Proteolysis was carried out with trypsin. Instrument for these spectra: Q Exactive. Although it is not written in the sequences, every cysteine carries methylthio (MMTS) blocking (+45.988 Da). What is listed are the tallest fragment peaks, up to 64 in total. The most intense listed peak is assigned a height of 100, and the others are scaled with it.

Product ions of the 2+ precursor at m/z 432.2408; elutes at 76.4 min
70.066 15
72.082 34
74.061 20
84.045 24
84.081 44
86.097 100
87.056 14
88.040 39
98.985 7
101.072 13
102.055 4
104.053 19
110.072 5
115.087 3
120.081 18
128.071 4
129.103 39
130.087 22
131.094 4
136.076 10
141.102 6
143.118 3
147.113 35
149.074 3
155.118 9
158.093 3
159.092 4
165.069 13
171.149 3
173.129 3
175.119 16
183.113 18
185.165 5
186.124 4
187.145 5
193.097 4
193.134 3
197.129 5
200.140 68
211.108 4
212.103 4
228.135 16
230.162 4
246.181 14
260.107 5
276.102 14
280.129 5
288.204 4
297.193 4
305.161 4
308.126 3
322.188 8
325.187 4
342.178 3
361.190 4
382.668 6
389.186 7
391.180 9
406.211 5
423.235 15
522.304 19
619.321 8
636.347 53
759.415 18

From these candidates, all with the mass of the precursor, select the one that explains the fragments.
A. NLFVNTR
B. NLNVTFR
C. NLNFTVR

Option B: NLNVTFR. Number of matched b and y ions: 3 for A, 7 for B and 5 for C.

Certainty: near certain, 99%
Assigned peaks: 175.119 [y1] | 322.188 [y2] | 423.235 [y3] | 522.304 [y4] | 636.347 [y5] | 228.135 [b2] | 342.178 [b3] | 158.093 [y1-NH3] | 305.161 [y2-NH3] | 406.211 [y3-NH3] | 619.321 [y5-NH3] | 211.108 [b2-NH3] | 87.056 [a1] | 200.140 [a2] | 72.082 [imm V] | 74.061 [imm T] | 86.097 [imm L/I] | 120.081 [imm F]